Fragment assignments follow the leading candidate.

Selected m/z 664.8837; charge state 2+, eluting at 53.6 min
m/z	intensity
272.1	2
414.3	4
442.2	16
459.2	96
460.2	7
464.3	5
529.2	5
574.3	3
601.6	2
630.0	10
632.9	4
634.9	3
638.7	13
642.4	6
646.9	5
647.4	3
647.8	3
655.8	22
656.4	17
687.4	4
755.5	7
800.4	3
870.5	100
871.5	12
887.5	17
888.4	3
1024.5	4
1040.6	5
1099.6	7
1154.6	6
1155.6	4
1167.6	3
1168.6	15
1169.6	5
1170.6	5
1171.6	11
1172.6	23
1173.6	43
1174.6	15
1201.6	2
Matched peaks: 459.2 = y4, 574.3 = y5 +D, 687.4 = y6 +I, 800.4 = y7 +L, 887.5 = y8 +S, 442.2 = b1 +[TMTpro]-H, 529.2 = b2 +S, 642.4 = b3 +L, 755.5 = b4 +I, 870.5 = b5 +D, 464.3 = b6 2+ +G, 1040.6 = b7 +I, 1154.6 = b8 +N, 272.1 = y2-NH3, 414.3 = a1, 655.8 = p-H2O 2+, 460.2 = y4 M+1, 871.5 = b5 M+1, 888.4 = y8 M+1, 1155.6 = b8 M+1
Ranking:
1) [TMTpro]-HSLIDGINR [99%]
Mods: a TMTpro tag on the N-terminus; Chemical formula: C51[13C]7H98N16[15N]2O17; Precursor mass error: -0.3 ppm; Matched intensity: 63%; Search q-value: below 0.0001; Source protein: Adenosylhomocysteinase (ahcY, A0A291Q9P7); Position in protein: 248-256; Stretches of unproven order: none

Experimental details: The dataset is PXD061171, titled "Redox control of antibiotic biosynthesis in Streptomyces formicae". This one is from Streptomyces formicae. The sample: material: whole-cell biomass; medium: SFM agar; time: 5 days growth. The proteins underwent trypsin digestion. The fragmentation method was CID, and the measurements were made on Orbitrap Eclipse. Low-resolution MS/MS; allow 0.5 m/z on fragment masses.